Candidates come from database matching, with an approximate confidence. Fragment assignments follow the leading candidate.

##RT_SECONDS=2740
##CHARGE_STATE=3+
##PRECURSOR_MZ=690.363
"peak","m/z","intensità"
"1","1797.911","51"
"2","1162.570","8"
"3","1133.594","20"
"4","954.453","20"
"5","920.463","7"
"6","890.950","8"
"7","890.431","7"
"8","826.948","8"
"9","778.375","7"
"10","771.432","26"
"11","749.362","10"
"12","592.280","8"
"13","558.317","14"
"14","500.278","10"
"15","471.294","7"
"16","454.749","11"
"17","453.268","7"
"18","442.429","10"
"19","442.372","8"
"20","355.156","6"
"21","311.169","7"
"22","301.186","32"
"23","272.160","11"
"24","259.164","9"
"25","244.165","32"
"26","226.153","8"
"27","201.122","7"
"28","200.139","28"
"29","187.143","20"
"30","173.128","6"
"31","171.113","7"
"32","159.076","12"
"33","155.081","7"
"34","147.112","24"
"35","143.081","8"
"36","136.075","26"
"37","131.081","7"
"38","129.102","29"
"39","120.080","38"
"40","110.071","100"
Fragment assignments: y1 +K 147.112, y2 +P 244.165, y3 +G 301.186, y5 +GL 471.294, y6 +S 558.317, y8 +NV 771.432, y9++ +H 454.749, y16 1797.911, b2 +TG 159.076, b3 +I 272.160, y1-H2O 129.102, y2-H2O 226.153, y16-NH3++ 890.950, a2 131.081, internal-GP 155.081, internal-GI 171.113, imm H 110.071, imm F 120.080
Match: TGIFTDREQLHNVSGLGPK
Posterior probability: 0.99
Lower-ranked matches: none
Elemental formula: C90H145N27O29
Monoisotopic mass: 2068.0702 Da
Explained intensity: 63%
Bonds covered: 9 of 18
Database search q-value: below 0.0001
From protein: Competence protein ComEA helix-hairpin-helix repeat region (HMPREF9195_00859, A0AA87NN62)
Neutral mass: 2068.067 Da

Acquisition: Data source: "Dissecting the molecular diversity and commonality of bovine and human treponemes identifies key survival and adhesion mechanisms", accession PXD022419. Sample conditions: material: cell pellet. Proteolytic enzyme: trypsin. MS/MS acquired on Q Exactive.